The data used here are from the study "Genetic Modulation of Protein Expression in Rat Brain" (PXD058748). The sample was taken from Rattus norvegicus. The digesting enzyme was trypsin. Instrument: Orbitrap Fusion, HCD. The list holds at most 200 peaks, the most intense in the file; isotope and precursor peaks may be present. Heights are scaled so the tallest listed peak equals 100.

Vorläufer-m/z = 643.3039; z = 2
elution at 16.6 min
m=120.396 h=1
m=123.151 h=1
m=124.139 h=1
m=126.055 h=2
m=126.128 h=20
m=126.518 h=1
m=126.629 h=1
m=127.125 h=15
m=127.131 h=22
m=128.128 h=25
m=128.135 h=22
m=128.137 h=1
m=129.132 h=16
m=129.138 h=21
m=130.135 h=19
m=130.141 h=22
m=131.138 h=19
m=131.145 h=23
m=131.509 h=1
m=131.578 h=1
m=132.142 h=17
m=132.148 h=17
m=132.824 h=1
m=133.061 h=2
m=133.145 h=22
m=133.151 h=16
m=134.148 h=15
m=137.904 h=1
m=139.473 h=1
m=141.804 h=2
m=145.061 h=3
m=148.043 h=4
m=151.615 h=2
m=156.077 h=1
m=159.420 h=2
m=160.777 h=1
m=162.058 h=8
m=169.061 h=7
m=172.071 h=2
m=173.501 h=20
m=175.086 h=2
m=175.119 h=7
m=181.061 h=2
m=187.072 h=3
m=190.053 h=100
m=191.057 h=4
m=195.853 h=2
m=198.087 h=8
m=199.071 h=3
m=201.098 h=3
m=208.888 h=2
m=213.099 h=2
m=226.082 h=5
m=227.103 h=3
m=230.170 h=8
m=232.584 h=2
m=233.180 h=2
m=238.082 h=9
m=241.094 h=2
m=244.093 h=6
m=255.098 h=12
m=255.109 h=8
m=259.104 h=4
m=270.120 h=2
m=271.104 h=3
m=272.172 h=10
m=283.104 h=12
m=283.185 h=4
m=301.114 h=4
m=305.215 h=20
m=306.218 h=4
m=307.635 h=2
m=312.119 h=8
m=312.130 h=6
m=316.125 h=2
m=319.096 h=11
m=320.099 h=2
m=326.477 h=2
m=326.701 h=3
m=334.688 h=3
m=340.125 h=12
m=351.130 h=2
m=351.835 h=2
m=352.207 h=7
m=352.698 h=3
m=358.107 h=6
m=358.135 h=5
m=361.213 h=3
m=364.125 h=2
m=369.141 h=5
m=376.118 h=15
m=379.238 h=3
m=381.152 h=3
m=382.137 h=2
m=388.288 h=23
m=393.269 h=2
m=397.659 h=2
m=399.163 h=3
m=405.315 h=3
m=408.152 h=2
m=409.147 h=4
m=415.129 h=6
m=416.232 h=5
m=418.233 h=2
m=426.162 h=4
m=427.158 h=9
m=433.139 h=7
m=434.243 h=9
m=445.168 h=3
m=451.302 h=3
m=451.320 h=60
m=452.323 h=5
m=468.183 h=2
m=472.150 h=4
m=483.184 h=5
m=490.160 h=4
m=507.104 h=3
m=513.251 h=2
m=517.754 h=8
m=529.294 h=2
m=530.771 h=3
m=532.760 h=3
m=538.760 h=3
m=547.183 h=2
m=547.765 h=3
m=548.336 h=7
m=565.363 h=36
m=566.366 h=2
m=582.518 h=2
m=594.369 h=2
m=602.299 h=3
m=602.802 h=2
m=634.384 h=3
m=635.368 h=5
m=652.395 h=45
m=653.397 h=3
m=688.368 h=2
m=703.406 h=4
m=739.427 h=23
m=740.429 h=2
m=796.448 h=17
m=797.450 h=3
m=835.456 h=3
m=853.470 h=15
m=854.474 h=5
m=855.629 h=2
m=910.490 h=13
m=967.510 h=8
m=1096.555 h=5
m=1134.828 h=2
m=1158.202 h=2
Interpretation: [+42.0106]-M[+15.9949]EGGGGSSNK[+304.2071], secure, 99%
Mods: acetylation on the N-terminus, oxidation on M1 and a TMTpro tag on K10
Elemental formula: C44[13C]7H85N13[15N]2O21S
Monoisotopic mass: 1284.5941 Da
Precursor mass error: -0.6 ppm
Bond coverage: 9 of 9
Residues whose order the peaks leave open: none
Labelled peaks:
m/z 451.320: y1
m/z 565.363: y2
m/z 652.395: y3
m/z 739.427: y4
m/z 796.448: y5
m/z 853.470: y6
m/z 910.490: y7
m/z 967.510: y8
m/z 1096.555: y9
m/z 190.053: b1
m/z 319.096: b2
m/z 376.118: b3
m/z 433.139: b4
m/z 490.160: b5
m/z 547.183: b6
m/z 548.336: y2-17
m/z 634.384: y3-18
m/z 635.368: y3-17
m/z 835.456: y6-18
m/z 418.233: y6-18(2+)
m/z 255.098: b2-64
m/z 312.119: b3-64
m/z 358.107: b3-18
m/z 369.141: b4-64
m/z 415.129: b4-18
m/z 426.162: b5-64
m/z 472.150: b5-18
m/z 483.184: b6-64
m/z 162.058: a1
m/z 145.061: internal GS
m/z 169.061: internal EG-18
m/z 172.071: internal GGG
m/z 187.072: internal EG
m/z 226.082: internal EGG-18
m/z 244.093: internal EGG
m/z 259.104: internal GGGS
m/z 301.114: internal EGGG
m/z 305.215: whole tag
m/z 126.128: reporter
m/z 127.125: reporter
m/z 127.131: reporter
m/z 128.128: reporter
m/z 128.135: reporter
m/z 128.137: reporter
m/z 129.132: reporter
m/z 129.138: reporter
m/z 130.135: reporter
m/z 130.141: reporter
m/z 131.138: reporter
m/z 131.145: reporter
m/z 132.142: reporter
m/z 132.148: reporter
m/z 133.145: reporter
m/z 133.151: reporter
m/z 134.148: reporter
m/z 191.057: b1 M+1
m/z 306.218: whole tag M+1
m/z 320.099: b2 M+1
m/z 452.323: y1 M+1
m/z 566.366: y2 M+1
m/z 653.397: y3 M+1
m/z 740.429: y4 M+1
m/z 797.450: y5 M+1
m/z 854.474: y6 M+1